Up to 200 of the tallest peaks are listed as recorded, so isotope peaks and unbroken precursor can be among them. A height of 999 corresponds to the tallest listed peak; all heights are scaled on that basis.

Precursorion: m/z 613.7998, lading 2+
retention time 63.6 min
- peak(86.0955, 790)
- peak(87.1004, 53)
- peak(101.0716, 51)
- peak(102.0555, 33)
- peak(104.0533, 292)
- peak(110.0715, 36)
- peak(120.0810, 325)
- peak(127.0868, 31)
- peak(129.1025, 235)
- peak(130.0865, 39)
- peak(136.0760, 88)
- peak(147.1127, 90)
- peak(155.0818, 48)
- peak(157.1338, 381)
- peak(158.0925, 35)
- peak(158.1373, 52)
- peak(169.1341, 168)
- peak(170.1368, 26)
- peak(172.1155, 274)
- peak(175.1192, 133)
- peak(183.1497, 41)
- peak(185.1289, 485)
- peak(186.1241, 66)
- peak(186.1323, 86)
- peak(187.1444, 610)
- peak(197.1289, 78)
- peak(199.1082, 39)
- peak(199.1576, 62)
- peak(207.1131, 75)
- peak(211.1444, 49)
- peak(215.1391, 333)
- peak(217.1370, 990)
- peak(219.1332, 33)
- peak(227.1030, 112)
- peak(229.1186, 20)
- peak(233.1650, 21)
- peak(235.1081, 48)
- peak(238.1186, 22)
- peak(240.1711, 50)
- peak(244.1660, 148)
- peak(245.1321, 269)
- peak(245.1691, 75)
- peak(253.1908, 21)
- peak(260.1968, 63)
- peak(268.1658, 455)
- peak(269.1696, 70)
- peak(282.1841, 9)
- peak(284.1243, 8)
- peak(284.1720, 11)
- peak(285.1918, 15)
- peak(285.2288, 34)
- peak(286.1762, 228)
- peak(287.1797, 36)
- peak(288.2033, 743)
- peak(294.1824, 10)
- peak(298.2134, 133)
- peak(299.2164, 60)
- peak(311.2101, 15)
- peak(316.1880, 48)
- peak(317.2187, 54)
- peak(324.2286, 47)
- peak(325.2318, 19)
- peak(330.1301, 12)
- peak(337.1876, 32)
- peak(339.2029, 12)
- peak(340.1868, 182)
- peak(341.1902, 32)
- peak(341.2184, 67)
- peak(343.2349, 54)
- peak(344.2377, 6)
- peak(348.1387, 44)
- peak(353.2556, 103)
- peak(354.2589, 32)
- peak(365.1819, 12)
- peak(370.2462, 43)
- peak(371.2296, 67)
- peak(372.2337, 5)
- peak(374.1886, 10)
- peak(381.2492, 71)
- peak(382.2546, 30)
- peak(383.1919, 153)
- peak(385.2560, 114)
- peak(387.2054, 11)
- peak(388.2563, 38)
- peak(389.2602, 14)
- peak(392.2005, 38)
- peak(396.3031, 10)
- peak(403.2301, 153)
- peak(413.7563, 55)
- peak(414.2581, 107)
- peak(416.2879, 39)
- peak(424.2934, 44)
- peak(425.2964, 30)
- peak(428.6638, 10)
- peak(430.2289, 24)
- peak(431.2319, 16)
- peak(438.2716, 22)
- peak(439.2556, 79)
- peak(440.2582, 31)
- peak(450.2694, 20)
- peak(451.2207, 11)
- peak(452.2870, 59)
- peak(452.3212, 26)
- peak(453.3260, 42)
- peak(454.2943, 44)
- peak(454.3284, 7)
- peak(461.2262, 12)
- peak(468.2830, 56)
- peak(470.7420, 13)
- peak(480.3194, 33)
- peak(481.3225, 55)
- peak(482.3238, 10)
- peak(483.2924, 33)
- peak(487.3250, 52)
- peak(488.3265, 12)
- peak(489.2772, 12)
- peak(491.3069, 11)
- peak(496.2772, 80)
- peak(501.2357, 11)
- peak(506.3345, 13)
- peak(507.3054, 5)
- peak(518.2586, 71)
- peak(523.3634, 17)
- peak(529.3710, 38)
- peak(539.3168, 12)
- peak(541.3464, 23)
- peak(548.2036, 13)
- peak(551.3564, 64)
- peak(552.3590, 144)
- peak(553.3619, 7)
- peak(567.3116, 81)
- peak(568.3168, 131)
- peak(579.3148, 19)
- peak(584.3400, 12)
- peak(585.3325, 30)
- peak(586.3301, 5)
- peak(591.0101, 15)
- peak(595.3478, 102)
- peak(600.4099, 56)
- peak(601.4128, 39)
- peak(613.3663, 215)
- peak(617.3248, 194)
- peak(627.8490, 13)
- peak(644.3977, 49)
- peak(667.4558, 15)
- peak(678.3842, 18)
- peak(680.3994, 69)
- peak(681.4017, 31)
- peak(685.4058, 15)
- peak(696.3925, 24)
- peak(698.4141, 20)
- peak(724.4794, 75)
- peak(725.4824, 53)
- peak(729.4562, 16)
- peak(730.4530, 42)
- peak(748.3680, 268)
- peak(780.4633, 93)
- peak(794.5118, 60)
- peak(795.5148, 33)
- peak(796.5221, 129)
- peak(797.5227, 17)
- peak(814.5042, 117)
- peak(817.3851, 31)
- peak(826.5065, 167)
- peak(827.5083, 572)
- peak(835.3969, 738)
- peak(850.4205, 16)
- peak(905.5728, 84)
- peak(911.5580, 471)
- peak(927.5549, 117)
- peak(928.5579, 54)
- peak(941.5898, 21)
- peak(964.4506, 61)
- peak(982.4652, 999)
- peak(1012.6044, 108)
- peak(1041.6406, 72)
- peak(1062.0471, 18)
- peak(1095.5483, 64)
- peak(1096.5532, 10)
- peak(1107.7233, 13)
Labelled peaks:
mz,ion
86.0955,immonium L/I
87.1004,immonium L/I+i
104.0533,immonium M
120.0810,immonium F
158.0925,y1-NH3
175.1192,y1
217.1370,a2
245.1321,b2
288.2033,y2
330.1301,int(VDD)
374.1886,b3-H2O
392.2005,b3
403.2301,y3
461.2262,b4-H2O
501.2357,y4-NH3
518.2586,y4
617.3248,y5
748.3680,y6
817.3851,y7-H2O
835.3969,y7
964.4506,y8-H2O
982.4652,y8
1095.5483,y9
1096.5532,y9+i
Assignment: MLFSMVDDIR
Estimated confidence: 99%
Modified residues: none
Molecular formula: C53H87N13O16S2
Calculated mass: 1225.5835 Da
Intensity explained: 36%
Cleavages seen: 9 of 9
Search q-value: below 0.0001
Observed mass: 1225.585 Da
Order taken from the database: none
Further peaks fit a co-eluting peptide: TLTPGIDLVGKL (2+), giving b2 215.1391, y2 260.1968, b3 316.1880, y3 317.2187, y4 416.2879, y5 529.3710, y6 644.3977, y8 814.5042, y9 911.5580, y10 1012.6044

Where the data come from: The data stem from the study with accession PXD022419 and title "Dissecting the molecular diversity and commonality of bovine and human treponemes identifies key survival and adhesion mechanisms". Sample details: organism: Treponema phagedenis; material: cell pellet. Proteins were proteolysed with trypsin. The experiment used Q Exactive as its mass spectrometer.